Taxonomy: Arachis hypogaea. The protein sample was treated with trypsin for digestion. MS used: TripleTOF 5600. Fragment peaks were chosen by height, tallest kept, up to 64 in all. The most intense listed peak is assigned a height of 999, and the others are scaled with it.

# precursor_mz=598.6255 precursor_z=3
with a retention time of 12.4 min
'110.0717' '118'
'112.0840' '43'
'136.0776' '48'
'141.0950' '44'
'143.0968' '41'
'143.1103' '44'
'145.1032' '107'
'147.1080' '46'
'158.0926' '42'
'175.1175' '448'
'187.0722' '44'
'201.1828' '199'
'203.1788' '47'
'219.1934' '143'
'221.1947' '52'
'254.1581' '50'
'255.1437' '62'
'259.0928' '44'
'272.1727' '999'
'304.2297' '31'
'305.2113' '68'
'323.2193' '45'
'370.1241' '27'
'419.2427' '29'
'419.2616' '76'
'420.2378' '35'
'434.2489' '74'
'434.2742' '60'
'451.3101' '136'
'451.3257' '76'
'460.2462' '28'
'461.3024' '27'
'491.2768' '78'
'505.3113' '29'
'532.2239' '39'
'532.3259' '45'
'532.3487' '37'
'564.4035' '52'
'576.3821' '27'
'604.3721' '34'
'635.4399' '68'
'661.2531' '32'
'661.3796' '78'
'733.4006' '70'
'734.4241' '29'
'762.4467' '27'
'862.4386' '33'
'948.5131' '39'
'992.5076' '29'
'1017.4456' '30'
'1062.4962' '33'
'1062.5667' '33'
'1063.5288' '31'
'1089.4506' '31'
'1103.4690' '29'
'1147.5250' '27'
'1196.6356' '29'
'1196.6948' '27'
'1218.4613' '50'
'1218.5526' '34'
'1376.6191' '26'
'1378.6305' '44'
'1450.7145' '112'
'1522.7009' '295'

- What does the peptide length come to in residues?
  Residue count: 12.

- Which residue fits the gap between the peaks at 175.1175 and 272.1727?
  Spacing 97.0552 -> proline (P), residue mass 97.0528.

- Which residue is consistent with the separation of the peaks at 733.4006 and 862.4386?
  A residue mass of 129.0426, that of glutamate (E), matches the observed gap of 129.0380.

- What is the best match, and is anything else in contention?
  [+304.2054]-EGLEEEMERDPR [almost certain, 99%]

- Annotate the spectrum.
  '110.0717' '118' [?]
'112.0840' '43' [?]
'136.0776' '48' [?]
'141.0950' '44' [?]
'143.0968' '41' [?]
'143.1103' '44' [?]
'145.1032' '107' [?]
'147.1080' '46' [?]
'158.0926' '42' [y1-NH3]
'175.1175' '448' [y1]
'187.0722' '44' [?]
'201.1828' '199' [?]
'203.1788' '47' [?]
'219.1934' '143' [?]
'221.1947' '52' [?]
'254.1581' '50' [?]
'255.1437' '62' [y2-NH3]
'259.0928' '44' [internal EE]
'272.1727' '999' [y2]
'304.2297' '31' [?]
'305.2113' '68' [cleaved tag]
'323.2193' '45' [?]
'370.1241' '27' [?]
'419.2427' '29' [?]
'419.2616' '76' [?]
'420.2378' '35' [?]
'434.2489' '74' [b1]
'434.2742' '60' [?]
'451.3101' '136' [?]
'451.3257' '76' [?]
'460.2462' '28' [?]
'461.3024' '27' [?]
'491.2768' '78' [b2]
'505.3113' '29' [?]
'532.2239' '39' [?]
'532.3259' '45' [?]
'532.3487' '37' [?]
'564.4035' '52' [?]
'576.3821' '27' [?]
'604.3721' '34' [b3]
'635.4399' '68' [?]
'661.2531' '32' [?]
'661.3796' '78' [?]
'733.4006' '70' [b4]
'734.4241' '29' [?]
'762.4467' '27' [?]
'862.4386' '33' [b5]
'948.5131' '39' [?]
'992.5076' '29' [?]
'1017.4456' '30' [?]
'1062.4962' '33' [?]
'1062.5667' '33' [?]
'1063.5288' '31' [?]
'1089.4506' '31' [?]
'1103.4690' '29' [?]
'1147.5250' '27' [?]
'1196.6356' '29' [?]
'1196.6948' '27' [?]
'1218.4613' '50' [?]
'1218.5526' '34' [?]
'1376.6191' '26' [?]
'1378.6305' '44' [?]
'1450.7145' '112' [?]
'1522.7009' '295' [b10]

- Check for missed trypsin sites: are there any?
  1 altogether: after R9.

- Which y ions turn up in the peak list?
  y1 and y2.

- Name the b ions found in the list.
  b1, b2, b3, b4, b5 and b10.

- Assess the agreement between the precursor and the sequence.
  The deviation from the calculated m/z of 598.6262 is -1.2 ppm.